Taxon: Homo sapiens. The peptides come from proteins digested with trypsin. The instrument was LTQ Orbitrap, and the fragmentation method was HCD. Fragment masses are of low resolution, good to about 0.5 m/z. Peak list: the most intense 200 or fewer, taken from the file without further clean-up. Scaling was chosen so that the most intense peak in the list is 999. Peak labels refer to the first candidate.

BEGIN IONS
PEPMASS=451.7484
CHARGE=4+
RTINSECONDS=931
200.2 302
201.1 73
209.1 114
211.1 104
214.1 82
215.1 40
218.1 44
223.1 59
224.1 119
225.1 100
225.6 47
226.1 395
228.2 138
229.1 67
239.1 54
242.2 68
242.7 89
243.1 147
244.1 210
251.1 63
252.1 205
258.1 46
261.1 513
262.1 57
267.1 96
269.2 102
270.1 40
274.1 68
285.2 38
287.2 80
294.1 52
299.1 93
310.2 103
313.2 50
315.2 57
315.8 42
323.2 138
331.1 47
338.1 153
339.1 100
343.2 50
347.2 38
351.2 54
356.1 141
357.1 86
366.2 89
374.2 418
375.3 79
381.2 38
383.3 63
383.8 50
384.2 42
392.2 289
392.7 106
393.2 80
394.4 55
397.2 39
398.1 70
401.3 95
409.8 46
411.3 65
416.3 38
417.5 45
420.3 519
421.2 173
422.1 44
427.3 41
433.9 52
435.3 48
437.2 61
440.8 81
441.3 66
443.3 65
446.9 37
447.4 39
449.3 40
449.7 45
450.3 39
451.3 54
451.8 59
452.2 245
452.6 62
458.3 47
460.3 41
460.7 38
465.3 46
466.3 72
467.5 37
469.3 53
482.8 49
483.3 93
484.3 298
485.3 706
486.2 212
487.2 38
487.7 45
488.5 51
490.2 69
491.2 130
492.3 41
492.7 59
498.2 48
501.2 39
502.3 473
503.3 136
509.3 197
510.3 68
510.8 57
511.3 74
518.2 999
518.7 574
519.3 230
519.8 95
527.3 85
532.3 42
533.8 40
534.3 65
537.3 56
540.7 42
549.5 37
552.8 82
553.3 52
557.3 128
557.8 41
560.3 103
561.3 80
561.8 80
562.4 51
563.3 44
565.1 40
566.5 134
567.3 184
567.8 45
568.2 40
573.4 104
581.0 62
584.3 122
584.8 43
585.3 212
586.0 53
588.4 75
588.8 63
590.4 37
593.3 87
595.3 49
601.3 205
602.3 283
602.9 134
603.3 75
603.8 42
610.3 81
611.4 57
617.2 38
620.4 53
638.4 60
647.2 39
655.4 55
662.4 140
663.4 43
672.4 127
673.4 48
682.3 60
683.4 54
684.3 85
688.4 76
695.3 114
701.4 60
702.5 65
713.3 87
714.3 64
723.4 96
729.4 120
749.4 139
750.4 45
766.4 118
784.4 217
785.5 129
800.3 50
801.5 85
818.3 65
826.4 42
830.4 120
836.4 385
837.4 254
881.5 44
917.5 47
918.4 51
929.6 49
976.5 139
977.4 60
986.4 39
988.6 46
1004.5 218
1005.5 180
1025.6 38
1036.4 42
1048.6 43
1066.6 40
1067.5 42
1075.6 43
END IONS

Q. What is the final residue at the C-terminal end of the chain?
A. Lysine, symbol K.

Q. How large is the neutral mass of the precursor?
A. 1802.964 Da = 4 × (m/z − 1.00728).

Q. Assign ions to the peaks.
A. {"200.2": "b2", "243.1": "y2-H2O", "244.1": "y2-NH3", "261.1": "y2", "269.2": "b3-H2O", "287.2": "b3", "374.2": "y3 or b4", "392.7": "b8^2", "420.3": "y12^3", "484.3": "y4-H2O", "485.3": "y4-NH3", "486.2": "y4-NH3+i", "502.3": "y4", "503.3": "y4+i", "518.2": "b11^2", "601.3": "y5", "602.3": "b13^2", "672.4": "y6", "673.4": "y6+i", "766.4": "b8-H2O", "784.4": "b8", "785.5": "b8+i", "881.5": "b9"}

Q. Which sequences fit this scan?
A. AKSSTATHPPGPAVQLNK (0.99)

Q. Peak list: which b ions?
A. b2, b3, b8, b9, b11 and b13.

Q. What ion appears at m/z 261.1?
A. The m/z 261.1 peak is y2, meaning the last 2 residues (NK), charge 1+.

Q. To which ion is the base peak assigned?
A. m/z 518.2 is labelled b11^2, which refers to the first 11 residues (AKSSTATHPPG), charge 2+.